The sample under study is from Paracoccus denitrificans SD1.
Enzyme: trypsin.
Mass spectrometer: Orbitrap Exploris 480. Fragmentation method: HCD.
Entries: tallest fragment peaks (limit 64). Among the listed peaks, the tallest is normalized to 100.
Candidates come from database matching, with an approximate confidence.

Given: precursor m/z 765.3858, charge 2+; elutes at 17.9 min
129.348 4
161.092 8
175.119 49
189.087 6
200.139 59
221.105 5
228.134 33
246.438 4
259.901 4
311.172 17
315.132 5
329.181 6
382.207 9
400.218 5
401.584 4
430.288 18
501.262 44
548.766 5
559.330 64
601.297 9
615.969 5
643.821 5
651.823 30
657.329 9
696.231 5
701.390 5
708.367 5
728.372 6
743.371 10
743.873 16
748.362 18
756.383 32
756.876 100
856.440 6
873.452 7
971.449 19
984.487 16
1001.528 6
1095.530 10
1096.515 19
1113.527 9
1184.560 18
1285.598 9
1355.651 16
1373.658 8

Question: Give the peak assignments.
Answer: 175.119 is y1+ +R, 430.288 is y3+ +VR, 559.330 is y4+ +E, 873.452 is y7+ +QAD, 501.262 is y8++ +Q, 601.297 is y10++ +AE, 651.823 is y11++ +T, 708.367 is y12++ +L, 228.134 is b2+ +NL, 329.181 is b3+ +T, 400.218 is b4+ +A, 657.329 is b6+ +EQ, 971.449 is b9+ +QAD, 1355.651 is b12+ +EVR, 728.372 is y6-NH3+, 984.487 is y8-NH3+, 1113.527 is y9-NH3+, 1184.560 is y10-NH3+, 1285.598 is y11-NH3+, 311.172 is b3-H2O+, 382.207 is b4-H2O+, 200.139 is a2+, 756.383 is precursor-H2O++, 756.876 is precursor-NH3++, 315.132 is int. QAD

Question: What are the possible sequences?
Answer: NLTAEQQADEVRR
Confidence in the match: 99%

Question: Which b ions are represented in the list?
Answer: b2, b3, b4, b6, b9 and b12.

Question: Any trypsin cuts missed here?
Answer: Missed cleavage count: 1; located after R12.

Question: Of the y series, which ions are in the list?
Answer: y1, y3, y4, y7, y8, y10, y11 and y12.

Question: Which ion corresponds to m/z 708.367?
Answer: The ion at m/z 708.367 is y12++, corresponding to the last 12 residues (LTAEQQADEVRR), charge 2+.